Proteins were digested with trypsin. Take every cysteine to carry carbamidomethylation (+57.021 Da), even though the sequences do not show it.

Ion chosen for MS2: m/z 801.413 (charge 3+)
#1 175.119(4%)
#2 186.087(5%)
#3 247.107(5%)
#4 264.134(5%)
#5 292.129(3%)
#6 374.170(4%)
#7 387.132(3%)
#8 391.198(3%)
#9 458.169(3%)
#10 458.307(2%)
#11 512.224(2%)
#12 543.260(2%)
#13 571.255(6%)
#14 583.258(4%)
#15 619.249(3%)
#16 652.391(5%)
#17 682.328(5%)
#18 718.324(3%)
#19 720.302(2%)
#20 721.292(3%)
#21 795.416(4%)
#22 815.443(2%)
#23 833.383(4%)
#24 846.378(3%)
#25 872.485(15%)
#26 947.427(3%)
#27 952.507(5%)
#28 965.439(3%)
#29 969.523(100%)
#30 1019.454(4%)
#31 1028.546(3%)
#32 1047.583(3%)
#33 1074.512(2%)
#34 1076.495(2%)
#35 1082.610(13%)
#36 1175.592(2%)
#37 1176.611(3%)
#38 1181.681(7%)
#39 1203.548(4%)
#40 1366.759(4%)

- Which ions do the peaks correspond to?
  - y9+, 969.523
- y10+, 1082.610
- y11+, 1181.681
- a2+, 264.134
- y6+, 652.391
- int NA, 186.087
- y9-NH3+, 952.507
- b3-NH3+, 374.170
- int PGYGHA, 583.258
- prec-H2O+++, 795.416
- b9-NH3+, 1019.454
- y1+, 175.119
- b11-H2O+, 1203.548
- y13+, 1366.759
- b7-H2O+, 833.383
- b3+, 391.198
- b2+, 292.129
- b6-NH3+, 721.292
- b8-H2O+, 947.427
- b5-H2O+, 619.249
- b8+, 965.439
- int PGYGH, 512.224
- b6-H2O+, 720.302
- y4+, 458.307

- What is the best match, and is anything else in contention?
  QYVMDTLNAGQVIPGYGHAVLR (confidence 99%)

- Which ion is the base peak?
  m/z 969.523 is identified as y9+, representing the last 9 residues (PGYGHAVLR), charge 1+.

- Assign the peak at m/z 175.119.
  The ion at m/z 175.119 is y1+, corresponding to the last residue (R), charge 1+.